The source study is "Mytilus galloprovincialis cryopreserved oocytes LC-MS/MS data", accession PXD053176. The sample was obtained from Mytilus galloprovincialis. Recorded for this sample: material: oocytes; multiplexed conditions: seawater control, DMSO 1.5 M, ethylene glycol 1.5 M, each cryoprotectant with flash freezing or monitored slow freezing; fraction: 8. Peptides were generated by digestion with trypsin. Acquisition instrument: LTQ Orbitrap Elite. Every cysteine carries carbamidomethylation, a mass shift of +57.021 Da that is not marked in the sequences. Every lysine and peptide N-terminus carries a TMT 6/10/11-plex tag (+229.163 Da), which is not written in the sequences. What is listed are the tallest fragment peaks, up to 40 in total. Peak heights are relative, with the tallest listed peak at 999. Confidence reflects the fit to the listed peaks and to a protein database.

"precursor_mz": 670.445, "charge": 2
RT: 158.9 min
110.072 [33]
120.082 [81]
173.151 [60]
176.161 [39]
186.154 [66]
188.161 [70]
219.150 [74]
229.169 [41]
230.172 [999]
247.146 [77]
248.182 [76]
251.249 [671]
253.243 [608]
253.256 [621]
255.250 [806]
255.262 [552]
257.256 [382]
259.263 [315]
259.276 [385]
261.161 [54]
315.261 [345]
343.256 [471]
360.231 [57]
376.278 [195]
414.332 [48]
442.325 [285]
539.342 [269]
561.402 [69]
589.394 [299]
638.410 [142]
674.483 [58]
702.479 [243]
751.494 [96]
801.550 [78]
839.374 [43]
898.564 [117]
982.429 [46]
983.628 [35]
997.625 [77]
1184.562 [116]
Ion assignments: 120.082 imm(F); 230.172 intact tag; 315.261 a1; 343.256 b1; 360.231 VFL internal; 376.278 y1; 414.332 a2; 442.325 b2; 539.342 y2; 561.402 a3; 589.394 b3; 638.410 y3; 674.483 a4; 702.479 b4; 751.494 y4; 801.550 b5; 898.564 y5; 997.625 y6
What it could be: {"IVFLVYK": "confident"}
Modifications: only the fixed ones | Share of listed intensity explained: 43% | Bond coverage: 6 of 6 | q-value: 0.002 | Protein: Uncharacterized protein (MGAL_10B041942, A0A8B6ED70) | Residues: 546-552 | Species: Mytilus galloprovincialis